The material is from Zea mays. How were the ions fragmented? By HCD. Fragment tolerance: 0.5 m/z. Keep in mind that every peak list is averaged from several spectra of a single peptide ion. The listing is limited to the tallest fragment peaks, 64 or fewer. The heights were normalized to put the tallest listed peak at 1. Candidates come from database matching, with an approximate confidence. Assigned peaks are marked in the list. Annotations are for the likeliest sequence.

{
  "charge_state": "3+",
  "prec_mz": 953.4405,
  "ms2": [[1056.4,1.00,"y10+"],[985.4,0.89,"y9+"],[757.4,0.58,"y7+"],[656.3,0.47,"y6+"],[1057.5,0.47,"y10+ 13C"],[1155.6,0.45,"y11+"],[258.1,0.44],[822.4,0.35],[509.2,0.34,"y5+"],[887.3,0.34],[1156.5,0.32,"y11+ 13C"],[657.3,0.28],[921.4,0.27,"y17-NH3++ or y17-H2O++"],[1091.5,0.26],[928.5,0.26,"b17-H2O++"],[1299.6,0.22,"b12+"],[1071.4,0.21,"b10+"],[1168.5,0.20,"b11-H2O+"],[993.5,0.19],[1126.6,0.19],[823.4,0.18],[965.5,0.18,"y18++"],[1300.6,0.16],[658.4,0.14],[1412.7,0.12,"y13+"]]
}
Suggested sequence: EEQGKIDEAADLM(ox)QEVAVETFGSM(ox)AK - 90%
Mods: oxidation on M13 and oxidation on M24
Bonds covered: 10 of 25
Order not shown by the fragments: E1-E8, D11-L12, Q14-E15, V18-E19, G22-K26